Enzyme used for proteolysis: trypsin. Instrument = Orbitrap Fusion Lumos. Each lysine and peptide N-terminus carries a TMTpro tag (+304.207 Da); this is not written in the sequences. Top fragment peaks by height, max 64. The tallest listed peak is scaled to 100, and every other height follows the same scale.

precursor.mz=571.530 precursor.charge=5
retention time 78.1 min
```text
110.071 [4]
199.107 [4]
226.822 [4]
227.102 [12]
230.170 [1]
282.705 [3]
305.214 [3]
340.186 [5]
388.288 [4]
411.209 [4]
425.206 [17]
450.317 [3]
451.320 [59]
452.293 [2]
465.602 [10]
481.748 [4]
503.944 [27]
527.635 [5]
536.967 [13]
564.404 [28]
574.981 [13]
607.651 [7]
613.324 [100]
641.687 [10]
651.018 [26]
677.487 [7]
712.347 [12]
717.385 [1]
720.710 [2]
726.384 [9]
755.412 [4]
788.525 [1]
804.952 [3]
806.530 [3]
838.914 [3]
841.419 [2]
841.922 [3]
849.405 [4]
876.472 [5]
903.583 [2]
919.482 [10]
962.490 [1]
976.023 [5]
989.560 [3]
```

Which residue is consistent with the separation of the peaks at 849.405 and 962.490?
The step is 113.085; leucine or isoleucine (L/I) has residue mass 113.084 and matches it.

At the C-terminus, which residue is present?
It is lysine (K).

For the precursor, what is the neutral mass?
Subtract 1.00728 from the m/z and multiply the result by 5: 2852.614 Da.

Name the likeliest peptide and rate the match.
EYDHIKDVNDLPELLK
Conf.: high

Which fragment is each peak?
110.071,immonium H
199.107,PE-CO internal
227.102,PE internal
282.705,y2 2+
305.214,cleaved tag
340.186,LPE internal
425.206,b4 2+
451.320,y1
452.293,y5 2+
465.602,b6 3+
481.748,b5 2+
503.944,b7 3+
536.967,b8 3+
564.404,y2
574.981,b9 3+
613.324,b10 3+
651.018,b11 3+
677.487,y3
712.347,b3
726.384,b13 3+
755.412,b7 2+
788.525,y4-H2O
804.952,b8 2+
806.530,y4
849.405,b4
903.583,y5
919.482,b10 2+
962.490,b5
976.023,b11 2+